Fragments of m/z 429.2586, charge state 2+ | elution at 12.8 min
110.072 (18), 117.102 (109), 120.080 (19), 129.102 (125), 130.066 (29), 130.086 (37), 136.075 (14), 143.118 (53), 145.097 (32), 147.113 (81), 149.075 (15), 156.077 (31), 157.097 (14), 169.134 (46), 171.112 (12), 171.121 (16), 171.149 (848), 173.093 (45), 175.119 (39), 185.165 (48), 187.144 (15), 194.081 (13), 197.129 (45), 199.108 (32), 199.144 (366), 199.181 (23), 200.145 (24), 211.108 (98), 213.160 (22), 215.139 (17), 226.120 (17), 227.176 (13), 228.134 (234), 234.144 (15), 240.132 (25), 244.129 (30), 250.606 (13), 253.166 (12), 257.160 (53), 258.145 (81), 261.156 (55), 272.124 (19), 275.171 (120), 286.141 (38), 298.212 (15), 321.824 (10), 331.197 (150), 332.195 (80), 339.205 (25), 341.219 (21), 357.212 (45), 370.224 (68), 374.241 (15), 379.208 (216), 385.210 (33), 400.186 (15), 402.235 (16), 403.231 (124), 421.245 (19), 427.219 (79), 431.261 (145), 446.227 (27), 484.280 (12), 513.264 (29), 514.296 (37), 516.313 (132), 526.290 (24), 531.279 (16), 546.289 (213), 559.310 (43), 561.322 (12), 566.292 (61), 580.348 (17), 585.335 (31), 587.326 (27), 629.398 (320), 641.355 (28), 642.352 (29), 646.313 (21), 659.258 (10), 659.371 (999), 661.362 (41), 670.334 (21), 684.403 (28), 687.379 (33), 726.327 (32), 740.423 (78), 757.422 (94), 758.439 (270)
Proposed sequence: VVLDGVQK, 0.99
Molecular formula: C38H68N10O12 | Monoisotopic mass: 856.5018 Da | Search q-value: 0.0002 | Residues the ladder does not order: none
Annotation: 147.113 y1; 275.171 y2; 374.241 y3; 431.261 y4; 546.289 y5; 659.371 y6; 758.439 y7; 199.144 b2; 484.280 b5; 129.102 y1-H2O; 130.086 y1-NH3; 257.160 y2-H2O; 258.145 y2-NH3; 357.212 y3-NH3; 641.355 y6-H2O; 642.352 y6-NH3; 740.423 y7-H2O; 171.149 a2; 157.097 internal GV; 185.165 internal VL-CO; 213.160 internal VL; 228.134 internal VQ; 272.124 internal DGV; 286.141 internal LDG; 385.210 internal VLDG; 400.186 internal DGVQ
Probably co-isolated: VPTIDPSK (2+, m/z 428.74): 197.129 b2; 234.144 y2; 331.197 y3; 446.227 y4; 526.290 b5; 559.310 y5

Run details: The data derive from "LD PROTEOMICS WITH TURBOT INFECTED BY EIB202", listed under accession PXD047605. The biological source of the sample is Scophthalmus maximus. The peptides result from digestion with trypsin. Instrument: Q Exactive HF; fragmentation: HCD.